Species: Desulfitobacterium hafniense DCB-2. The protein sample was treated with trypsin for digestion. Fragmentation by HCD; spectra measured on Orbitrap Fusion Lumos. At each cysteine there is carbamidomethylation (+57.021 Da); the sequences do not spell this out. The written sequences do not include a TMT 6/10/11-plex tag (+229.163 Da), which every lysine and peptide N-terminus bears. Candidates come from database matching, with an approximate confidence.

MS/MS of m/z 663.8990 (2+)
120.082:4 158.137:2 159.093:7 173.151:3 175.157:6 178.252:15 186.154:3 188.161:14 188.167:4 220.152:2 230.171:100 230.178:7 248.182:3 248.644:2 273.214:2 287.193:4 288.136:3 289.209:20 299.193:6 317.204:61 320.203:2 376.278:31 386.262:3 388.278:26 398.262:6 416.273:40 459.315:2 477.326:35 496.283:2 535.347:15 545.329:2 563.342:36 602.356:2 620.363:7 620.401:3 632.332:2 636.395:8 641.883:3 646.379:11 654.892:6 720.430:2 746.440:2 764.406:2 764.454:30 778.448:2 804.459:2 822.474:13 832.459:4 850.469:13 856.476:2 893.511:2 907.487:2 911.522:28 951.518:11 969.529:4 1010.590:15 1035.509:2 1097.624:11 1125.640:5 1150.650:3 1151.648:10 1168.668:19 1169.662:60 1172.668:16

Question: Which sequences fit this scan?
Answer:
* SVFTWTK - firm, 98%

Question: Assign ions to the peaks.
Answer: 376.278 (y1); 477.326 (y2); 764.454 (y4); 911.522 (y5); 1010.590 (y6); 317.204 (b1); 416.273 (b2); 563.342 (b3); 850.469 (b5); 951.518 (b6); 459.315 (y2-H2O); 746.440 (y4-H2O); 893.511 (y5-H2O); 398.262 (b2-H2O); 545.329 (b3-H2O); 646.379 (b4-H2O); 832.459 (b5-H2O); 289.209 (a1); 388.278 (a2); 535.347 (a3); 822.474 (a5); 654.892 (precursor-H2O++); 288.136 (int TW); 120.082 (Imm-F); 159.093 (Imm-W); 230.171 (whole tag)

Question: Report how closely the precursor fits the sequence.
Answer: Calc. m/z 663.8947, error +6.4 ppm.

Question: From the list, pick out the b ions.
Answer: b1, b2, b3, b5 and b6.

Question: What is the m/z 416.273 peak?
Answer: m/z 416.273 is due to b2, that is, the first 2 residues (SV), charge 1+.